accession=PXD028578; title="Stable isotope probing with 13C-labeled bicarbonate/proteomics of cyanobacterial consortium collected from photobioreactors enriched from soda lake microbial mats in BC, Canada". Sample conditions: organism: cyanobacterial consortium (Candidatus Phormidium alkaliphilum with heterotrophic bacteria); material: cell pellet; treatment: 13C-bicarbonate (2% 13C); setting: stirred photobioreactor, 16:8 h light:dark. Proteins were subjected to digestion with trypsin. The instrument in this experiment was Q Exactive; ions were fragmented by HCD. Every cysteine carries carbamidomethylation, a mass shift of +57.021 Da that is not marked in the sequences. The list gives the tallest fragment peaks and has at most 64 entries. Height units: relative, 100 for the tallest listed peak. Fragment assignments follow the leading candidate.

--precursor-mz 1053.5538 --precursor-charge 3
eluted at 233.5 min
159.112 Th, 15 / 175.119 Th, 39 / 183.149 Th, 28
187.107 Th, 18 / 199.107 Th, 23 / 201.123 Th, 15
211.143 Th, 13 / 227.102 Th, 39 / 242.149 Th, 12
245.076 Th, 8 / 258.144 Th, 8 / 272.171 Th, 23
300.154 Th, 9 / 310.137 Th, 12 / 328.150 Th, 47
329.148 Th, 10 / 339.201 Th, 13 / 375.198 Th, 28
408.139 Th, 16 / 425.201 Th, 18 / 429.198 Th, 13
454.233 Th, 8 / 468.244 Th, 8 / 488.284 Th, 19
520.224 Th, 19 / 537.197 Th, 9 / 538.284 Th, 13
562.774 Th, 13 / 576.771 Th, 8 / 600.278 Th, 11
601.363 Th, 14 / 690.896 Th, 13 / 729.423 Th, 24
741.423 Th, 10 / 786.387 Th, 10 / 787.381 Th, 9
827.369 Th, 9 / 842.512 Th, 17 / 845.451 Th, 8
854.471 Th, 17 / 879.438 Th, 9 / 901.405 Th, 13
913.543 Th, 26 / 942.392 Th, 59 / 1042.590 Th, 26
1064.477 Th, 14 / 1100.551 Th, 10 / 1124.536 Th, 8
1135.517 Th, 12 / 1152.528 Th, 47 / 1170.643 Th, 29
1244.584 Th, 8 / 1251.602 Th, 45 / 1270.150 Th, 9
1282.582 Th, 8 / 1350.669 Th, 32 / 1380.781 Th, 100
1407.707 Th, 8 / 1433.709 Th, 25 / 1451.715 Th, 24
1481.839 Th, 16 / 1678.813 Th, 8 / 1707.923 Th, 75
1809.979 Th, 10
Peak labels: a(2) at 159.112, y(1) at 175.119, int(PI-CO) at 183.149, b(2) at 187.107, int(TP) at 199.107, int(VT) at 201.123, int(PI) at 211.143, int(PE) at 227.102, int(IQ) at 242.149, b(3) at 258.144, int(TPE-H2O) at 310.137, int(TPE) at 328.150, int(PIQ) at 339.201, y(3) at 375.198, int(PETP) at 425.201, int(TPET) at 429.198, b(5)-H2O at 454.233, int(PIQE) at 468.244, y(4) at 488.284, b(10)(2+) at 520.224, int(PETPI) at 538.284, b(11)(2+) at 576.771, y(5) at 601.363, y(12)(2+) at 690.896, y(6) at 729.423, y(13)(2+) at 741.423, b(8) at 827.369, y(7) at 842.512, y(15)-H2O(2+) at 845.451, y(15)(2+) at 854.471, y(8) at 913.543, b(9) at 942.392, y(9) at 1042.590, a(11) at 1124.536, b(11) at 1152.528, y(10) at 1170.643, b(12) at 1251.602, b(13) at 1350.669, y(12) at 1380.781, b(14)-H2O at 1433.709, b(14) at 1451.715, y(13) at 1481.839, y(15) at 1707.923
Candidate peptides: {"SVADVMSHDPIVVTPETPIQEAIQIIAER": 0.99}
Modifications: none
Elemental formula: C138H228N36O46S
Precursor mass error: +2.1 ppm
Intensity explained: 82%
Bonds covered: 20 of 28
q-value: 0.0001
Measured neutral mass: 3157.640 Da